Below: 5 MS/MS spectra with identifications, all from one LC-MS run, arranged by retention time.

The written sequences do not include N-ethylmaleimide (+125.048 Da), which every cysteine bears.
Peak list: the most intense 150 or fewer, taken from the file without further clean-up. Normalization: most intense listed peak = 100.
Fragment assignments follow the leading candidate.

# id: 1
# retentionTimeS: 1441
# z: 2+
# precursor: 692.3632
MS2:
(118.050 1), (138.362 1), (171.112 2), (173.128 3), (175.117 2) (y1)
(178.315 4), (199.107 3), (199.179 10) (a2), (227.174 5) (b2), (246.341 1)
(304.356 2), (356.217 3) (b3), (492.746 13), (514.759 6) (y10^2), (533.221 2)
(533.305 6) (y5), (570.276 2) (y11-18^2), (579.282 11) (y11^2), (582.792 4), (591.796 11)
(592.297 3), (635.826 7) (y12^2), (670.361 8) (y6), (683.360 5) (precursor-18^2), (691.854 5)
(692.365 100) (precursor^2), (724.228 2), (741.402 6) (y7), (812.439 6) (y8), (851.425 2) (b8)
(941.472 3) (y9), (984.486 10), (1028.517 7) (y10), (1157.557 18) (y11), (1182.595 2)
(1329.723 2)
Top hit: IIESEAAHGTVTR
Conf.: 0.99
Modified residues: none | Precursor mass error: -2.6 ppm | Explained intensity: 75% | Cleavages seen: 9 of 12 | Residues the ladder does not order: G9-T12

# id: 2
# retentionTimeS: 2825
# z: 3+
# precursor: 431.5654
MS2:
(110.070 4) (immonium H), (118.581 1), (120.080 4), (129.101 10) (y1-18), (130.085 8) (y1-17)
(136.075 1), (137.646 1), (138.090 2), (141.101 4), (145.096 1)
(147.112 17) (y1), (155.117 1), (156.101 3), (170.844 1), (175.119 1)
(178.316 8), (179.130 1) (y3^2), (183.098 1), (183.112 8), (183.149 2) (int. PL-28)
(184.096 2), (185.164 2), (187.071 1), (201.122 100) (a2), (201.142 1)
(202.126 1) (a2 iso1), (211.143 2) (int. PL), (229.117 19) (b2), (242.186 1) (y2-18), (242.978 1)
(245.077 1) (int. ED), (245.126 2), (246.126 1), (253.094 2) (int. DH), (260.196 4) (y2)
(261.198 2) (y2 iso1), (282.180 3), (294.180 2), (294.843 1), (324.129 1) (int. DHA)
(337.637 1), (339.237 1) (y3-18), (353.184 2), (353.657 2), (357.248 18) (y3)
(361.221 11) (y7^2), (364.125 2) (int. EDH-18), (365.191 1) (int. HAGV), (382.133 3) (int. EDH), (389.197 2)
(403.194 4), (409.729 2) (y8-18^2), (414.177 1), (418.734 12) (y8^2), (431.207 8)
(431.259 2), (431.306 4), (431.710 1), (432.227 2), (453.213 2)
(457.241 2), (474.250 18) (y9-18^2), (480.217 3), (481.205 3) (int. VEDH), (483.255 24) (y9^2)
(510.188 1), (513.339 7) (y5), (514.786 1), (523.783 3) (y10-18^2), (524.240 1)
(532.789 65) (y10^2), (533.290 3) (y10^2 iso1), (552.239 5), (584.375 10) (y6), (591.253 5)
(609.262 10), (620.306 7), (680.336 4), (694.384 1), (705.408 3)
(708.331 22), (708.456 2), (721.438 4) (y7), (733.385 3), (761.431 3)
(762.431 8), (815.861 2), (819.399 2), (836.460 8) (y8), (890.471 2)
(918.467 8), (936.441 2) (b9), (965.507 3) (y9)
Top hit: DLVEDHAGVPLK
Conf.: 0.99
Modified residues: none | Precursor mass error: -2.2 ppm | Explained intensity: 68% | Cleavages seen: 9 of 11 | Residues the ladder does not order: D1-L2, G8-V9

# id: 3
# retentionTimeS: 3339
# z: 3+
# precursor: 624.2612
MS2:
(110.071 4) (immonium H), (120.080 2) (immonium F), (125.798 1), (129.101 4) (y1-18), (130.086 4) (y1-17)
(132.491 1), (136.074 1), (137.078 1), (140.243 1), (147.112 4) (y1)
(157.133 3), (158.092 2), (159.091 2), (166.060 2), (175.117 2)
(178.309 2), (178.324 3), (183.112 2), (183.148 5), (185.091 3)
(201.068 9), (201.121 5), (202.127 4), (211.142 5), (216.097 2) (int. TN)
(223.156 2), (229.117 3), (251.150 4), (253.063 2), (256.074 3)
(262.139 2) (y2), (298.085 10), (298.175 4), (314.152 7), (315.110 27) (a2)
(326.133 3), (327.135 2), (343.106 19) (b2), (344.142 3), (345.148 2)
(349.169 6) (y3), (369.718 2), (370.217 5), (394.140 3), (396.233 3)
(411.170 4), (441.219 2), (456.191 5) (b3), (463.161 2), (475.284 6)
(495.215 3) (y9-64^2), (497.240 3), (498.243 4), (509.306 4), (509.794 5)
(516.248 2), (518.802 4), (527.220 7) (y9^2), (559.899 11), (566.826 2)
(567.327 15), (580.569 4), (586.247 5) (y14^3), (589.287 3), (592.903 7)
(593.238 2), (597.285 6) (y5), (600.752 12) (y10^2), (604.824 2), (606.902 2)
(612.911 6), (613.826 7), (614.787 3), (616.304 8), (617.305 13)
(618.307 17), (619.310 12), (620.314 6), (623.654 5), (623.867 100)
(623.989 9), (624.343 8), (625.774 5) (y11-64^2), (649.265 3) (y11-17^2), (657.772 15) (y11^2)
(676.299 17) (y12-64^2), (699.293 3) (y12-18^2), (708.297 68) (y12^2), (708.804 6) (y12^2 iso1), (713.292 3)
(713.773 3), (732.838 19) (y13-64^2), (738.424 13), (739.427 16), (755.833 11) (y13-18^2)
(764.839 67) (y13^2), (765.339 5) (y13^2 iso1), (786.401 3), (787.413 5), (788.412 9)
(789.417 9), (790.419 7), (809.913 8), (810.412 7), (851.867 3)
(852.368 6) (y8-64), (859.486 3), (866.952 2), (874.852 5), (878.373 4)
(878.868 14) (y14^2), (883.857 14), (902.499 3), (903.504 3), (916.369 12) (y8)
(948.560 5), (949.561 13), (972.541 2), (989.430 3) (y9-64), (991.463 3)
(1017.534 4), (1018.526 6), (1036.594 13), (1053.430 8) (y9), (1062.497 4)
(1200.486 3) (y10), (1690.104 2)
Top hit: NCLTNFHGM(ox)DFTSDK
Conf.: 0.99
Modified residues: oxidation on M9 | Precursor mass error: -2.4 ppm | Explained intensity: 40% | Cleavages seen: 11 of 14 | Residues the ladder does not order: G8-D10, F11-T12

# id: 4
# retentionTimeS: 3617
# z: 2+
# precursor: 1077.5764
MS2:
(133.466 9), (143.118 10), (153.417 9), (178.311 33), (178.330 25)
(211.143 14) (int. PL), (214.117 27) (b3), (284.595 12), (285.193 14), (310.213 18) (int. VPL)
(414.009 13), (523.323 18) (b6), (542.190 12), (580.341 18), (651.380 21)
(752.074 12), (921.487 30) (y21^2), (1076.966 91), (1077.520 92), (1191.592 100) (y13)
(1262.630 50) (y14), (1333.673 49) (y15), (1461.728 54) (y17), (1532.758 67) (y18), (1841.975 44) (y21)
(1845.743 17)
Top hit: AAAVPLVAGAAAPVASTSTSGTAGR
Conf.: 0.90
Modified residues: none | Precursor mass error: -2.7 ppm | Explained intensity: 55% | Cleavages seen: 8 of 24 | Residues the ladder does not order: P5-L6, G9-A10, P13-R25

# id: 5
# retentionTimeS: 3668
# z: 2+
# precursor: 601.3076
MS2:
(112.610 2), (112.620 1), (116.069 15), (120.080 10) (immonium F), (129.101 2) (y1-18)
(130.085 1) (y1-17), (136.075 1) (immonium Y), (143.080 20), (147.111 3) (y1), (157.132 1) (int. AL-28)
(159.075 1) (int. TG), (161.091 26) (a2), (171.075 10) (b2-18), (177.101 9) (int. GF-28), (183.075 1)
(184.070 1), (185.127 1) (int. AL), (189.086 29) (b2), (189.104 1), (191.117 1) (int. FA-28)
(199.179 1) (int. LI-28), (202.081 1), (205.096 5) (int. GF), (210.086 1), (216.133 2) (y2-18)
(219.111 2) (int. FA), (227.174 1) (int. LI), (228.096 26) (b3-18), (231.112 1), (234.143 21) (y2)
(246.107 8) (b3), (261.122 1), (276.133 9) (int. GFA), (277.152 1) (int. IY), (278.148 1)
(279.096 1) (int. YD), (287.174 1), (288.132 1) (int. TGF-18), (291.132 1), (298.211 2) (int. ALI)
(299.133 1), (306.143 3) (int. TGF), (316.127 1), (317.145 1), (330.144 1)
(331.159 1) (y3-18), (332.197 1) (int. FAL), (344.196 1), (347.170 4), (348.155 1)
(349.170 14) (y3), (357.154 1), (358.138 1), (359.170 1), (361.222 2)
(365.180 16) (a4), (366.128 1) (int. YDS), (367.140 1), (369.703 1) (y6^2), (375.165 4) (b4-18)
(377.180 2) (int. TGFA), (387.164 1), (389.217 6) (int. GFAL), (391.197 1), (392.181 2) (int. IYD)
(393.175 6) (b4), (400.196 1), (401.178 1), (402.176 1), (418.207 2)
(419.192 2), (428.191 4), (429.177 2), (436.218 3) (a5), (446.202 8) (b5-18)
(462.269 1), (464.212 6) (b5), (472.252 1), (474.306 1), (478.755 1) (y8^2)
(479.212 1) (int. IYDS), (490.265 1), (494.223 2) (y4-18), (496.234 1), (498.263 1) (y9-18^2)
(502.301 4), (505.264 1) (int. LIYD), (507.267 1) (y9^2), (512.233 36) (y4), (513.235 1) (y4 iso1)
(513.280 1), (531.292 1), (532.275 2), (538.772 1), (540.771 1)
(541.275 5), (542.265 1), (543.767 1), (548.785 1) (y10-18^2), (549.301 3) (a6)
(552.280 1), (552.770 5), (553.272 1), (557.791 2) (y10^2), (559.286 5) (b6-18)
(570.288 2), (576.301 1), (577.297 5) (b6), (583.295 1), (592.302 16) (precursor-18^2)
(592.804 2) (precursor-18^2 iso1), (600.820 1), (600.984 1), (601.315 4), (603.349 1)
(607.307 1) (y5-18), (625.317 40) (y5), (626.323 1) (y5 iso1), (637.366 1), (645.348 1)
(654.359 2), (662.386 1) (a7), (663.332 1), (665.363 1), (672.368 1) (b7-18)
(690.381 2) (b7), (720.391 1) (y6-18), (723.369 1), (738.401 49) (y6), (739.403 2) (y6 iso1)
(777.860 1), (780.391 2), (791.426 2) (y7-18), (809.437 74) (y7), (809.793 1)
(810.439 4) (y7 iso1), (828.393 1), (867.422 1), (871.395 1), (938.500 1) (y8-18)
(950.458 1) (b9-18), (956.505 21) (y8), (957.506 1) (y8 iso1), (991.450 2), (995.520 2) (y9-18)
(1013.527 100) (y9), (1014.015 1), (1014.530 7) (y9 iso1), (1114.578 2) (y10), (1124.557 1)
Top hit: STGFALIYDSK
Conf.: 0.99
Modified residues: none | Precursor mass error: -1.7 ppm | Explained intensity: 84% | Cleavages seen: 10 of 10 | Residues the ladder does not order: none

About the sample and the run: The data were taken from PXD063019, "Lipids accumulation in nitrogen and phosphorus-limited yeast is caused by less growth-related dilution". Organisms in this study: Yarrowia lipolytica and Rhodotorula toruloides. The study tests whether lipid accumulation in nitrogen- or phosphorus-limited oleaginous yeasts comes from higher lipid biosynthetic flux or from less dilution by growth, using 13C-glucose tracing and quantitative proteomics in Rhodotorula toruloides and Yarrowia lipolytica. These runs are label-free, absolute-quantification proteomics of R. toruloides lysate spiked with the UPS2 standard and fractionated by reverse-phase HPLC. The sample: strain: IFO0880; material: cells; method: label-free data-dependent acquisition, Orbitrap Fusion Lumos. Protease for the digest: trypsin. The spectra were recorded with HCD fragmentation.